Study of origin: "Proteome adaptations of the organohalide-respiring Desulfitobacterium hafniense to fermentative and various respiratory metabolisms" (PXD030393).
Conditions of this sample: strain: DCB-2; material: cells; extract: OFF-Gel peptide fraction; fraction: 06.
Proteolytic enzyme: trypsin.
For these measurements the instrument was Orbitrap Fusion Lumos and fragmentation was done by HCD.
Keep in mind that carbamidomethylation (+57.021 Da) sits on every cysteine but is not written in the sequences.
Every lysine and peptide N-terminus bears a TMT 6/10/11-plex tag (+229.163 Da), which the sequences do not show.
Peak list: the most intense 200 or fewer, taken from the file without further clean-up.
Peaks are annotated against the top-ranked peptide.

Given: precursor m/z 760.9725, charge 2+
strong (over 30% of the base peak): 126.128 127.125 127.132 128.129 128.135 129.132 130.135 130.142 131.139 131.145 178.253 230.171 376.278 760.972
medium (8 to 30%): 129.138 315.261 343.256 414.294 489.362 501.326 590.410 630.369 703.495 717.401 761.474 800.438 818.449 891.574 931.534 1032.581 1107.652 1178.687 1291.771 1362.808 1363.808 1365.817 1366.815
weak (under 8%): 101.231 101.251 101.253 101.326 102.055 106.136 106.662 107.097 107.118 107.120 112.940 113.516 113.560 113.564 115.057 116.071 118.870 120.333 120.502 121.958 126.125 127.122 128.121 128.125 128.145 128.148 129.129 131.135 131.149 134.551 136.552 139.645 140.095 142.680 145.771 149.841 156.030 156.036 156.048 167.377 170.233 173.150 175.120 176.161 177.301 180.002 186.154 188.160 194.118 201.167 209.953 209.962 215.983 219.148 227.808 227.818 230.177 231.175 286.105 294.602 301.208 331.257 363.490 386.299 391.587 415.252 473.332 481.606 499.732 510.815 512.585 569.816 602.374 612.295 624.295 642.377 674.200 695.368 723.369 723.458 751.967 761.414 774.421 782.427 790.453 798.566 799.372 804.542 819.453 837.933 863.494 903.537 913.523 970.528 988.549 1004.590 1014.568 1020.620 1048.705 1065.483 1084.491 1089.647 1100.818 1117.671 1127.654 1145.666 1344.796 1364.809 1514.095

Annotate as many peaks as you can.
376.278 y1; 489.362 y2; 590.410 y3; 703.495 y4; 804.542 y5; 891.574 y6; 1020.620 y7; 510.815 y7 2+; 1107.652 y8; 1178.687 y9; 343.256 b1; 414.294 b2; 501.326 b3; 630.369 b4; 717.401 b5; 818.449 b6; 931.534 b7; 1032.581 b8; 1145.666 b9; 1089.647 y8-H2O; 800.438 b6-H2O; 913.523 b7-H2O; 1014.568 b8-H2O; 1127.654 b9-H2O; 315.261 a1; 386.299 a2; 473.332 a3; 602.374 a4; 790.453 a6; 903.537 a7; 1004.590 a8; 1117.671 a9; 751.967 parent-H2O 2+; 760.972 parent 2+; 102.055 imm. E; 230.171 whole tag; 126.125 tag reporter; 126.128 tag reporter; 127.122 tag reporter; 127.125 tag reporter; 127.132 tag reporter; 128.125 tag reporter; 128.129 tag reporter; 128.135 tag reporter; 129.129 tag reporter; 129.132 tag reporter; 129.138 tag reporter; 130.135 tag reporter; 130.142 tag reporter; 131.135 tag reporter; 131.139 tag reporter; 131.145 tag reporter; 131.149 tag reporter; 231.175 whole tag M+1; 761.474 parent 2+ M+1; 819.453 b6 M+1

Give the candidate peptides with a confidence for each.
LASESTITLK (prob. 0.99)

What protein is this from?
Transcriptional regulator, LysR family (Dhaf_4911, B8G0G9), residues 178 to 187.

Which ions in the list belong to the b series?
b1, b2, b3, b4, b5, b6, b7, b8 and b9.

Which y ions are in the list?
y1, y2, y3, y4, y5, y6, y7, y8 and y9.

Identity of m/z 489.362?
m/z 489.362 is labelled y2, which refers to the last 2 residues (LK), charge 1+.